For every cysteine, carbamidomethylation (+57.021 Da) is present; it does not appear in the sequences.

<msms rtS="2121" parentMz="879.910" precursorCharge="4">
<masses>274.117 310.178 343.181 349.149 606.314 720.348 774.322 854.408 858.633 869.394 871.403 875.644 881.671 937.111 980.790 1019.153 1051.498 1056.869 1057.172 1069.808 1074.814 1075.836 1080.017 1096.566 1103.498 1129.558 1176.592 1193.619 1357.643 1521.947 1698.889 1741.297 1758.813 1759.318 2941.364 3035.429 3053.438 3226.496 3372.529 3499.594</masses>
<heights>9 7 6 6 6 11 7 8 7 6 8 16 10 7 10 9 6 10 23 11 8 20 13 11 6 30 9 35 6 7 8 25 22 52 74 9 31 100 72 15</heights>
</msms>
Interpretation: GSFGDLNNEYYVTDENYVKDPNKSNTLEYK, probability 0.90
Modifications: none | Chemical formula: C155H226N38O56 | Backbone bonds with an ion: 9 of 29 | Protein's organism: Flavobacterium johnsoniae | Neutral mass: 3515.611 Da
What each peak is: y28 = 3372.529, precursor++ isotope = 1759.318, y10 = 1193.619, y25 = 3053.438, precursor++ = 1758.813, y27+++ = 1075.836, precursor-NH3++++ = 875.644, b28+++ = 1069.808, y9 = 1096.566, y24+++ = 980.790, y25-H2O = 3035.429, y10-NH3 = 1176.592, b3-H2O = 274.117, y14 = 1698.889, y2 = 310.178, b4 = 349.149

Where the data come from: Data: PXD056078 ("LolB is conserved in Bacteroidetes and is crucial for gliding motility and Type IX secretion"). Taxonomy: Flavobacterium johnsoniae. For digestion, trypsin was used. Acquisition was done on timsTOF Pro.